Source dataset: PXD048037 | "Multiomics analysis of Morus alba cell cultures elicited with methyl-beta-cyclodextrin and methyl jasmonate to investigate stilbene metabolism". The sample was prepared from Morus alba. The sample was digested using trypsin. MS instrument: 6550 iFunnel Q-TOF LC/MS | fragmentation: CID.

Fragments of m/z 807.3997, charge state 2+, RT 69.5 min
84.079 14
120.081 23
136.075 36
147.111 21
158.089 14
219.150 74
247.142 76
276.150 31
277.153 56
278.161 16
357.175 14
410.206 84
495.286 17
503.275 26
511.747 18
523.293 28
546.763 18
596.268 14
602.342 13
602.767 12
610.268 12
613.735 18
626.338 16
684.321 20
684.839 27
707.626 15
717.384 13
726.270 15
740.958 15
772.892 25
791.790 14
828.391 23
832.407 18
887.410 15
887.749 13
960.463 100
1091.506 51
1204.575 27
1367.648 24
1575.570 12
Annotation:
147.11	y1
276.15	y2
503.28	y4
602.34	y5
717.38	y6
832.41	y7
960.46	y9
1091.51	y10
1204.58	y11
1367.65	y12
684.32	y12(2+)
247.14	b2
410.21	b3
523.29	b4
219.15	a2
277.15	int YL
357.18	int NLE
120.08	imm. F
136.08	imm. Y
First choice: FVYLMGADDVNLEK
Estimated confidence: 0.99
Formula: C73H112N16O23S; Calculated mass: 1612.7807 Da; Share of listed intensity explained: 68%; Backbone bonds with an ion: 10 of 13; Source protein: NADH dehydrogenase [ubiquinone] iron-sulfur protein 1 (L484_004948, W9RU22); Residues: 584-597; Observed mass: 1612.785 Da